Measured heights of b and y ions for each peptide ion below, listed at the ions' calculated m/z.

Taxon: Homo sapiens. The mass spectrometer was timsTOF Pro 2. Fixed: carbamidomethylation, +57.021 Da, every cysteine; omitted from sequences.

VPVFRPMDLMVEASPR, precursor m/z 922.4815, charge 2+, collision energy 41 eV
-----
359.204 | 215 y3
430.241 | 999 y4
599.366 | 235 b5
942.487 | 255 b8
1414.722 | 764 b12
-----

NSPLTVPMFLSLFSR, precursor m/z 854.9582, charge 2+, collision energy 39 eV
-----
299.135 | 186 b3
412.219 | 52 b4
513.267 | 119 b5
609.336 | 166 y5
612.335 | 52 b6
722.420 | 119 y6
869.488 | 109 y7
987.497 | 62 b9
1000.528 | 114 y8
1097.581 | 999 y9
1100.581 | 223 b10
1196.650 | 290 y10
1297.697 | 104 y11
1410.781 | 78 y12
1507.834 | 140 y13
-----

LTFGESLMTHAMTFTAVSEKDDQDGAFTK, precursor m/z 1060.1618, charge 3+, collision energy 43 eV
-----
395.229 | 421 y3
523.287 | 484 y5
548.271 | 375 b5
635.304 | 468 b6
748.388 | 656 b7
919.944 | 734 b17^2
1031.475 | 562 y19^2
1100.005 | 999 y20^2
1117.535 | 593 b10
1124.522 | 390 y10
1149.543 | 390 b21^2
1150.529 | 640 y21^2
1253.564 | 437 y11
1272.591 | 421 y23^2
1316.107 | 421 y24^2
1319.612 | 375 b12
1340.596 | 187 y12
1392.628 | 562 b26^2
1510.702 | 640 y14
-----

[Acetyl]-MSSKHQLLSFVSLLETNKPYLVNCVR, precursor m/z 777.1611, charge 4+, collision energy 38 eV
-----
462.242 | 211 y7^2
682.361 | 452 y11^2
694.356 | 999 b12^2
803.424 | 175 y13^2
1026.551 | 365 y17^2
1173.612 | 423 b20^2
1279.688 | 175 b22^2
1387.704 | 73 b12
1605.842 | 168 y13
-----

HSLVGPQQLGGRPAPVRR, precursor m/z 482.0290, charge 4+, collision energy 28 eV
-----
225.098 | 911 b2
338.182 | 264 b3
430.288 | 568 y3
437.251 | 754 b4
483.291 | 999 y9^2
494.272 | 392 b5
509.277 | 480 b10^2
527.341 | 450 y4
539.833 | 774 y10^2
598.378 | 255 y5
603.863 | 392 y11^2
667.892 | 215 y12^2
695.431 | 108 y6
716.418 | 450 y13^2
719.383 | 98 b7
744.929 | 225 y14^2
-----

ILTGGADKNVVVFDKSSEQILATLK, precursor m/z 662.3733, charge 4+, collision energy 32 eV
-----
432.282 | 247 y4
442.266 | 215 b5
513.303 | 118 b6
545.366 | 698 y5
609.359 | 999 y11^2
657.874 | 118 b13^2
658.450 | 107 y6
666.872 | 118 y12^2
740.406 | 516 y13^2
756.425 | 462 b8
789.940 | 376 y14^2
839.475 | 623 y15^2
870.468 | 236 b9
969.536 | 258 b10
1002.583 | 118 y9
1067.591 | 687 y19^2
1089.615 | 419 y10
1131.621 | 398 y21^2
1167.673 | 129 b12
-----